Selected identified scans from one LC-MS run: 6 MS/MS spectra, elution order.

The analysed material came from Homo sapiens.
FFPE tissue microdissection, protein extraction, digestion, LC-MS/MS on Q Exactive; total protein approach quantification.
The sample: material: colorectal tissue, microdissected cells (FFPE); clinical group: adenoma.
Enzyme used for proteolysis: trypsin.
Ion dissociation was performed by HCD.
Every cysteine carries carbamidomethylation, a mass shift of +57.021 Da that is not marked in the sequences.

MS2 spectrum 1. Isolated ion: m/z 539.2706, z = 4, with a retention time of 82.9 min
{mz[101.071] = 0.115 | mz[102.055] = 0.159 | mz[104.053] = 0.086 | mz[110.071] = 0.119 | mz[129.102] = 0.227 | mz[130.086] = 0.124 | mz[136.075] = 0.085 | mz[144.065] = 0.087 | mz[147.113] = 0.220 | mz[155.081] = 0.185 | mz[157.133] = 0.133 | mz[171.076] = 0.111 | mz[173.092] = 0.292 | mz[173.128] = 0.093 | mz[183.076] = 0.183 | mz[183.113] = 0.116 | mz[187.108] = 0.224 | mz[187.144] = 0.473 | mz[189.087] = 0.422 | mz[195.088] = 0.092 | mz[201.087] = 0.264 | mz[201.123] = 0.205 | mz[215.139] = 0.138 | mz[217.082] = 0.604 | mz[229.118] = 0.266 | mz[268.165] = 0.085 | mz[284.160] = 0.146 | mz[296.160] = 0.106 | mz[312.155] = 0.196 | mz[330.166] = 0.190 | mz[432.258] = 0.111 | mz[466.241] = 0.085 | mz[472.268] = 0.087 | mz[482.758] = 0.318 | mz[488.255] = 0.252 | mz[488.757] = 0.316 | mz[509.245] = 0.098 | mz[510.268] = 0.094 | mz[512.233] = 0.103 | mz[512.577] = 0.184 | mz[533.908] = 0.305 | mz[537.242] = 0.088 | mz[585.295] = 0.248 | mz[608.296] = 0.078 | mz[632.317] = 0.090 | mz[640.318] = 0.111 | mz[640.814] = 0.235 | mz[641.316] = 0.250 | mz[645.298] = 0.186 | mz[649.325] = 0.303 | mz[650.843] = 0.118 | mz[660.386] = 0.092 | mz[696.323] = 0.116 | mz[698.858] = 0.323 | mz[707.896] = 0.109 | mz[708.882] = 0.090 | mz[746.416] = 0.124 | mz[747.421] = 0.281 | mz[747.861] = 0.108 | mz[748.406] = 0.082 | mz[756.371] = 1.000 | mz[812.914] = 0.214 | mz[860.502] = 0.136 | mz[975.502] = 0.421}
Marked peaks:
147.11	y1 +K
975.50	y9
488.26	y9++
585.30	y11++ +GH
649.33	y12++ +Q
698.86	y13++ +V
466.24	y13+++
756.37	y14++ +D
812.91	y15++ +I
201.09	b2 +EA
129.10	y1-H2O
130.09	y1-NH3
632.32	y6-NH3
640.32	y12-H2O++
640.81	y12-NH3++
747.86	y14-NH3++
183.08	b2-H2O
296.16	b3-H2O
512.23	b5-H2O
102.06	a1
173.09	a2
187.14	int. TI-CO
189.09	int. DT-CO
195.09	int. GH
201.12	int. LD-CO
215.14	int. TI
217.08	int. DT
229.12	int. LD
312.16	int. LDT-H2O
330.17	int. LDT
101.07	imm(Q)
104.05	imm(M)
110.07	imm(H)
641.32	y12-NH3++ isotope
Leading candidate: EALDTIDVQGHPQTGMRGTK
ID confidence: fairly confident
Intensity explained: 66%
Bonds covered: 8 of 19
Order taken from the database: E1-A2, L3-T5, G10-H11, P12-T19

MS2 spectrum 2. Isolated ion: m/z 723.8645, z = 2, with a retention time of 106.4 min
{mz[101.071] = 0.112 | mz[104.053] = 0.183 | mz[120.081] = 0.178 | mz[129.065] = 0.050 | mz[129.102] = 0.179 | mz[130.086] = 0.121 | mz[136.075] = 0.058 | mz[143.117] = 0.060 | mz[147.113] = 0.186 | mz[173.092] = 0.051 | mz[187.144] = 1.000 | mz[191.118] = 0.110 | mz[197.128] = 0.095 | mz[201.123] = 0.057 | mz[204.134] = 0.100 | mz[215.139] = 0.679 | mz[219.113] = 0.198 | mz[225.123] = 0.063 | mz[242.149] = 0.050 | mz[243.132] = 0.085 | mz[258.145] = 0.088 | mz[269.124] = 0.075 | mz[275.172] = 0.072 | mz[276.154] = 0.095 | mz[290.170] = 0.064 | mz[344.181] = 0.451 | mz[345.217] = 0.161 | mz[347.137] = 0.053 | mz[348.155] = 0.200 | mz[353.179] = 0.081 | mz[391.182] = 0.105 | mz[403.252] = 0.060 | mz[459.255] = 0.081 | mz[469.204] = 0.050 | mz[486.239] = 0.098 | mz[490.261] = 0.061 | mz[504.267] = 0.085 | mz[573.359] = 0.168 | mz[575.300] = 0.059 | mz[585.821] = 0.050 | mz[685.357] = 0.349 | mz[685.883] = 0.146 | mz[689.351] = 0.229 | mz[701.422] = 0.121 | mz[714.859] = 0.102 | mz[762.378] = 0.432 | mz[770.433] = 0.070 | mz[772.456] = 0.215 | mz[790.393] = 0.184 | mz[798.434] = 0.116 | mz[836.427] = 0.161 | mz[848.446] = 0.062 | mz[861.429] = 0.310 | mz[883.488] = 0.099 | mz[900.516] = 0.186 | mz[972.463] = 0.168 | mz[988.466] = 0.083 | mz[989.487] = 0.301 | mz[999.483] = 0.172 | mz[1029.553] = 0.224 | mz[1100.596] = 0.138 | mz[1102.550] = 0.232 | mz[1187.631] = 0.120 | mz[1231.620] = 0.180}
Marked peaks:
147.11	y1 +K
276.15	y2 +E
391.18	y3 +D
504.27	y4 +L
575.30	y5 +A
689.35	y6 +N
790.39	y7 +T
861.43	y8 +A
989.49	y9 +Q
1231.62	y11 +EI
215.14	b2 +TI
344.18	b3 +E
129.10	y1-H2O
130.09	y1-NH3
258.15	y2-H2O
972.46	y9-NH3
486.24	y9-H2O++
197.13	b2-H2O
187.14	a2
714.86	p-NH3++
173.09	int. AT
225.12	int. IE-H2O
242.15	int. IQ
243.13	int. IE
101.07	imm(Q)
Leading candidate: TIEIQATNALDEK with an M+1 precursor
ID confidence: fairly confident
Intensity explained: 50%
Bonds covered: 11 of 12
Order taken from the database: T1-I2

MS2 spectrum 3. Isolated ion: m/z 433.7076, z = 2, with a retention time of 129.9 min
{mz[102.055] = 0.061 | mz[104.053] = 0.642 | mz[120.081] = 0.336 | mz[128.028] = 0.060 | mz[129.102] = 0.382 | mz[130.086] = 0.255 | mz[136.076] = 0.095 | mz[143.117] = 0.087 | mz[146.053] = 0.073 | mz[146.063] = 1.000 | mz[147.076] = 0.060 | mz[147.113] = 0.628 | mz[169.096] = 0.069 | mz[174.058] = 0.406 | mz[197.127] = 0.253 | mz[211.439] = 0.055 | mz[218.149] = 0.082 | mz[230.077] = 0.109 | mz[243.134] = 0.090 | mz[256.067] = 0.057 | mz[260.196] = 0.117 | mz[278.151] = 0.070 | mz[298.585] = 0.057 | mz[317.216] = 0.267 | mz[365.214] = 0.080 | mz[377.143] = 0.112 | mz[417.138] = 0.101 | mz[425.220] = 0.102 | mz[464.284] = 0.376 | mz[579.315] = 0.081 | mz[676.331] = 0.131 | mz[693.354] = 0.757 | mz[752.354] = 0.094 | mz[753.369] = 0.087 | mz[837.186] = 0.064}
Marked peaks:
147.11	y1 +K
260.20	y2 +I
317.22	y3 +G
464.28	y4 +F
579.32	y5 +D
693.35	y6 +N
174.06	b1 +[+42.0106]-M
129.10	y1-H2O
130.09	y1-NH3
676.33	y6-NH3
146.06	a1
230.08	int. ND
377.14	int. NDF
104.05	imm(M)
120.08	imm(F)
Leading candidate: [+42.0106]-MNDFGIK
ID confidence: confident
Intensity explained: 77%
Bonds covered: 6 of 6
Order taken from the database: none

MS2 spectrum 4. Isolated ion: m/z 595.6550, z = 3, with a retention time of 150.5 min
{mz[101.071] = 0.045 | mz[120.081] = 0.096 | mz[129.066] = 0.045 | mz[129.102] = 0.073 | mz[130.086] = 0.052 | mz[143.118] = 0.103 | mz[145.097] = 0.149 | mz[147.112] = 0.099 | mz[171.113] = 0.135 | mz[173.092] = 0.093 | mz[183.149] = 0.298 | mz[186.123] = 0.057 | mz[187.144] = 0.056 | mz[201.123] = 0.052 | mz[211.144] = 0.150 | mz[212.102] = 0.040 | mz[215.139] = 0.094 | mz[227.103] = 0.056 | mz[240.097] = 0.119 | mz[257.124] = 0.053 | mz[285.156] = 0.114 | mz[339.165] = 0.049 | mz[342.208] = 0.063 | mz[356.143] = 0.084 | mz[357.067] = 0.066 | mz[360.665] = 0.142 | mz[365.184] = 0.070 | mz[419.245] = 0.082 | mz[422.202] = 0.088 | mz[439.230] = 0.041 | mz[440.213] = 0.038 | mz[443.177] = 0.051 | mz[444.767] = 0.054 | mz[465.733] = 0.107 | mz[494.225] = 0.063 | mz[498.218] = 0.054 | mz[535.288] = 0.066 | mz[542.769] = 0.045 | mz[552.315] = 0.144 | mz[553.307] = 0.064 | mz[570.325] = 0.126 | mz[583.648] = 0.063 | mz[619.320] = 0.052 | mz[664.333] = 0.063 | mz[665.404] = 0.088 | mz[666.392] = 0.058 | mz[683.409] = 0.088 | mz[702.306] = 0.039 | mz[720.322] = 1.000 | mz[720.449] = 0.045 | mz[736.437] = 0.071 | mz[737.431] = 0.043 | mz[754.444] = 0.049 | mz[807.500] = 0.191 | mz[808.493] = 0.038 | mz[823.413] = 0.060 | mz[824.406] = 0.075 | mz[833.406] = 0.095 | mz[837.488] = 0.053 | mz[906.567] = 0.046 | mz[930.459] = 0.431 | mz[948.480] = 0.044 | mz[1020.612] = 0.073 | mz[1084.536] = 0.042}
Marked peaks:
147.11	y1 +K
365.18	y3 +SM
494.23	y4 +E
720.32	y6 +PE
360.67	y6++
833.41	y7 +L
930.46	y8 +P
465.73	y8++
257.12	b2 +QQ
570.33	b5 +VTI
683.41	b6 +L
754.44	b7 +A
129.10	y1-H2O
130.09	y1-NH3
702.31	y6-H2O
1084.54	y10-H2O
542.77	y10-H2O++
240.10	b2-NH3
339.17	b3-NH3
439.23	b4-H2O
440.21	b4-NH3
552.32	b5-H2O
736.44	b7-H2O
837.49	b8-H2O
101.07	a1
145.10	int. AT-CO
173.09	int. AT
183.15	int. PL-CO
187.14	int. TI-CO
201.12	int. VT
211.14	int. PL
215.14	int. TI
227.10	int. PE
356.14	int. PEE
443.18	int. PEES
Leading candidate: QQVTILATPLPEESMK
ID confidence: confident
Intensity explained: 67%
Bonds covered: 10 of 15
Order taken from the database: V3-I5, P11-E12, S14-M15

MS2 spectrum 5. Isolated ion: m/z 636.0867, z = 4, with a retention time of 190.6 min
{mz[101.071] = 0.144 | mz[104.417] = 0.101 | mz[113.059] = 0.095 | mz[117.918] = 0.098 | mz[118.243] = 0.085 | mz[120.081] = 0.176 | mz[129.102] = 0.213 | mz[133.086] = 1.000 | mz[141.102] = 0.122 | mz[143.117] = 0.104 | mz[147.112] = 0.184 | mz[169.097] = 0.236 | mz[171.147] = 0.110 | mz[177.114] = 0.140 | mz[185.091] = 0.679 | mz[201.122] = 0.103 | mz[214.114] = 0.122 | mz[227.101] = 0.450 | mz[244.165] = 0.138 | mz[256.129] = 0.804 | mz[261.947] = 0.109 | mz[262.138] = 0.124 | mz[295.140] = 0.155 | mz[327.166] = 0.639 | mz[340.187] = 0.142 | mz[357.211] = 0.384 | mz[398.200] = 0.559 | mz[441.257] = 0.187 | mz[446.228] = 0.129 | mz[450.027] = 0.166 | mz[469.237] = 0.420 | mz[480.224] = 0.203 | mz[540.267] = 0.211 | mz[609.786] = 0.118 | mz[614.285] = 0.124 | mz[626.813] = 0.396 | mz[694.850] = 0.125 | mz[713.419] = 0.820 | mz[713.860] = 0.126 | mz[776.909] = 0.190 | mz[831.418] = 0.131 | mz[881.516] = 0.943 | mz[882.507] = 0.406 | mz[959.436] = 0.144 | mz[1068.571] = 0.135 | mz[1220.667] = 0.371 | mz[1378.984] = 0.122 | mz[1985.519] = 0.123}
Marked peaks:
147.11	y1 +K
262.14	y2 +D
713.42	y7
357.21	y7++
881.52	y9 +PA
441.26	y9++
1220.67	y12 +PEL
185.09	b2 +[+42.0106]-AA
256.13	b3 +A
327.17	b4 +A
398.20	b5 +A
469.24	b6 +A
540.27	b7 +A
129.10	y1-H2O
141.10	int. PA-CO
169.10	int. PA
227.10	int. PE
340.19	int. PEL
101.07	imm(Q)
Leading candidate: [+42.0106]-AAAAAAAVGGQQPSQPELPAPGLALDK
ID confidence: fairly confident
Intensity explained: 60%
Bonds covered: 11 of 26
Order taken from the database: A1-A2, V8-Q15, P16-L18, P19-A20, P21-L25

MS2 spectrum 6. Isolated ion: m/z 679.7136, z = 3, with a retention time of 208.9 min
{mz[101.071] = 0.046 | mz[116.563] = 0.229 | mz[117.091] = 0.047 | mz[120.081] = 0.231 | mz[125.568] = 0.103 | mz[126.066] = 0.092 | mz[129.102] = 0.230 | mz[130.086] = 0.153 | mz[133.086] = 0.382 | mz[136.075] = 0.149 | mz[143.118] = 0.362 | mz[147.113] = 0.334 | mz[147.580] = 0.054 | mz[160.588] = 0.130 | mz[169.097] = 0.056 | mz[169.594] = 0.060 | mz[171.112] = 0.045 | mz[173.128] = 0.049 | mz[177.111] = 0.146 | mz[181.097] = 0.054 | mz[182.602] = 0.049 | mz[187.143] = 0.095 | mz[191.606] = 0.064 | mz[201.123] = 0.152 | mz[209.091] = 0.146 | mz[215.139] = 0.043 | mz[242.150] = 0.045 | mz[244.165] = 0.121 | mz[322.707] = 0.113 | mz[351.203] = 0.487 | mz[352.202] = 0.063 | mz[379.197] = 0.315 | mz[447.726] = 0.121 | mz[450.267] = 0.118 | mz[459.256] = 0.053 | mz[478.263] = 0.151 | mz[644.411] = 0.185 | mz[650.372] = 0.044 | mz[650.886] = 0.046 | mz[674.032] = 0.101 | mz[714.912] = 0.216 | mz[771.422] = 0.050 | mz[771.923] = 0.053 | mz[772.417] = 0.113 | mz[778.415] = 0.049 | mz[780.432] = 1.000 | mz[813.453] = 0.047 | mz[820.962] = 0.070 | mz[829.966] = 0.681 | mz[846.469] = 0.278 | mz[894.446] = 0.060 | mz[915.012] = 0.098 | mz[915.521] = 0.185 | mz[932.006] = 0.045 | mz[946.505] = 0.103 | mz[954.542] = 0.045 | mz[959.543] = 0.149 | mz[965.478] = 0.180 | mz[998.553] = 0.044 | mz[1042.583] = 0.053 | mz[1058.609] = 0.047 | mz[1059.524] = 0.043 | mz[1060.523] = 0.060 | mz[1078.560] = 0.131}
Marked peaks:
147.11	y1 +K
644.41	y5
322.71	y5++
846.47	y7 +SD
959.54	y8 +L
714.91	y12++
780.43	y13++ +M
829.97	y14++ +V
915.01	y16++ +GL
209.09	b2 +[-17.0265]-QP
379.20	b4 +GL
478.26	b5 +V
894.45	b8 +MER
447.73	b8++
965.48	b9 +A
1078.56	b10 +L
129.10	y1-H2O
130.09	y1-NH3
771.42	y13-H2O++
771.92	y13-NH3++
820.96	y14-H2O++
954.54	y17-H2O++
181.10	a2
351.20	a4
450.27	a5
674.03	p-NH3+++
143.12	int. GL-CO
171.11	int. GL
173.13	int. LS-CO
201.12	int. LS
101.07	imm(Q)
915.52	y16++ isotope
Leading candidate: [-17.0265]-QPGLVMERALLSDERVLK
ID confidence: fairly confident
Intensity explained: 69%
Bonds covered: 10 of 17
Order taken from the database: Q1-P2, G3-L4, E7-R8, S12-D13, E14-L17